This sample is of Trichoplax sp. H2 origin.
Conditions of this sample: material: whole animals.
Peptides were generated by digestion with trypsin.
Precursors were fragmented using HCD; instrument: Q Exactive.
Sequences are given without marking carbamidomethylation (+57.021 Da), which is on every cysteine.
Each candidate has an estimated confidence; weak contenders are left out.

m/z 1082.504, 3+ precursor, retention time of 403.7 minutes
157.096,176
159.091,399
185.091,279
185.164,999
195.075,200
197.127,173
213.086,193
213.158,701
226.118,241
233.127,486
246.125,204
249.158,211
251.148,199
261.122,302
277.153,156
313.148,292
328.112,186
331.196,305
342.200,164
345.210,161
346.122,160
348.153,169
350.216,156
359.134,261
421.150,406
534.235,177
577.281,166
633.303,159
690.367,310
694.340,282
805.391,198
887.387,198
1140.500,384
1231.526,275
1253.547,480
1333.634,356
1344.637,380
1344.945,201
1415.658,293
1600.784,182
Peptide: IHVYFGDEEYPQSPYSPVIEAAFCDPSK
ID confidence: weak
Observed mass: 3244.490 Da
Peak assignments:
157.096,176 y3-18(2+)
159.091,399 ?
185.091,279 ?
185.164,999 ?
195.075,200 ?
197.127,173 ?
213.086,193 ?
213.158,701 ?
226.118,241 ?
233.127,486 ?
246.125,204 ?
249.158,211 ?
251.148,199 b2
261.122,302 ?
277.153,156 ?
313.148,292 ?
328.112,186 ?
331.196,305 y3
342.200,164 ?
345.210,161 ?
346.122,160 ?
348.153,169 ?
350.216,156 b3
359.134,261 ?
421.150,406 ?
534.235,177 ?
577.281,166 ?
633.303,159 ?
690.367,310 ?
694.340,282 ?
805.391,198 ?
887.387,198 ?
1140.500,384 ?
1231.526,275 ?
1253.547,480 b10
1333.634,356 y12
1344.637,380 ?
1344.945,201 ?
1415.658,293 ?
1600.784,182 ?